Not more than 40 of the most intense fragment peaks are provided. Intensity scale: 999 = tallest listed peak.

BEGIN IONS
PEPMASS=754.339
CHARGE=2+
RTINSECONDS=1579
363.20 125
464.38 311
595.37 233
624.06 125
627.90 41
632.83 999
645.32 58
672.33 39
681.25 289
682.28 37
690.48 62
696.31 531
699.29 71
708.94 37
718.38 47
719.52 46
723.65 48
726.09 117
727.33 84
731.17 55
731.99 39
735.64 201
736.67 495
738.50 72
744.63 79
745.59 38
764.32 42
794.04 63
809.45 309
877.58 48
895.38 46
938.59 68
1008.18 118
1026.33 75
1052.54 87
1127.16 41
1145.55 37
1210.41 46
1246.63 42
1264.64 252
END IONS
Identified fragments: y3 +TSR 363.20 | y4 +T 464.38 | y5 +M 595.37 | y6 +T 696.31 | y7 +I 809.45 | y8 +E 938.59 | y9 +N 1052.54 | y11 +PD 1264.64 | y11^2+ 632.83 | b6 699.29 | b10 1145.55 | y11-18^2+ 624.06 | b6-18 681.25 | b8-18 895.38
Top candidate: ENPDNEITMTTSR [0.99]
Modifications: none; Formula: C59H98N18O26S; Theoretical neutral mass: 1506.6620 Da; Intensity explained: 63%; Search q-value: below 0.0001

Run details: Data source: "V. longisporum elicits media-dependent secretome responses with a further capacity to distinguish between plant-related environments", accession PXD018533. The sample analysed here came from Verticillium longisporum. Conditions of this sample: strain: Vl43; material: culture supernatant (exoproteome); medium: simulated xylem medium; time: 4 days in test medium after 4 days pre-culture. Protease for the digest: trypsin. Tandem mass spectra were obtained on LTQ Orbitrap Velos by means of CID fragmentation. Fragment masses are of low resolution, good to about 0.5 m/z.